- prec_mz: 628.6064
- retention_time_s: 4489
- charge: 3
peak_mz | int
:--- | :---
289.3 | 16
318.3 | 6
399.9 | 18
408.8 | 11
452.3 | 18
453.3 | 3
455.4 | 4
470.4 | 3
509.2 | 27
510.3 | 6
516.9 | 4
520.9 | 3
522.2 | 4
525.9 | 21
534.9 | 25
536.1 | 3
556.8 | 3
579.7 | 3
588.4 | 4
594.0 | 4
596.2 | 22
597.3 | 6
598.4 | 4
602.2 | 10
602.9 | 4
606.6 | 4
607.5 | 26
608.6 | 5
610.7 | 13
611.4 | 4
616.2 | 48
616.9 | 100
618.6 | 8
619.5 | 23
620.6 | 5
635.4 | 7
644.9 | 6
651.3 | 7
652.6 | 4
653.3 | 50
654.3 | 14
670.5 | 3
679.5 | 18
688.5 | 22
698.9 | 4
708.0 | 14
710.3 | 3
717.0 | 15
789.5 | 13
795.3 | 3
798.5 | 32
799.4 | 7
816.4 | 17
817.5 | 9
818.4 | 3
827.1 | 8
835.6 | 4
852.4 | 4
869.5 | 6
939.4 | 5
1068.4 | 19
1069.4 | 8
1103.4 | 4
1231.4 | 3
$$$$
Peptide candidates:
#1 KTEYESGGSEYGSGYGGR | high, 99%
Formula: C79H114N22O32; Monoisotopic mass: 1882.7969 Da; Share of listed intensity explained: 62%; Cleavages seen: 11 of 17; Protein: Uncharacterized protein (KIW84_011824, A0A9D5BFW8); Organism: Pisum sativum; Order not fixed by the main ion series: K1-Y4, S6-G7, G16-R18
Ions assigned: y(3) = 289.3; y(8)++ = 408.8; y(4) = 452.3; y(4) iso1 = 453.3; b(9)++ = 470.4; y(5) = 509.2; y(5) iso1 = 510.3; y(10)++ = 516.9; b(4) = 522.2; b(10)-H2O++ = 525.9; b(10)++ = 534.9; y(6) = 596.2; y(6) iso1 = 597.3; b(11)++ = 616.2; y(7)-H2O = 635.4; b(12)++ = 644.9; b(5) = 651.3; y(7) = 653.3; y(7) iso1 = 654.3; b(13)-H2O++ = 679.5; b(13)++ = 688.5; b(14)-H2O++ = 708.0; b(14)++ = 717.0; b(15)-H2O++ = 789.5; b(7) = 795.3; b(15)++ = 798.5; y(8) = 816.4; y(8) iso1 = 817.5; b(8) = 852.4; b(9) = 939.4; b(10) = 1068.4; b(10) iso1 = 1069.4; b(11) = 1231.4

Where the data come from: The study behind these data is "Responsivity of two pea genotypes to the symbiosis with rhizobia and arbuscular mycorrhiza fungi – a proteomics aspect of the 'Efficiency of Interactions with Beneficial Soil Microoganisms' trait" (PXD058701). Sample species: Lathyrus oleraceus. Protease: trypsin. Data were collected with CID fragmentation on LTQ Orbitrap. Fragment tolerance: 0.5 m/z.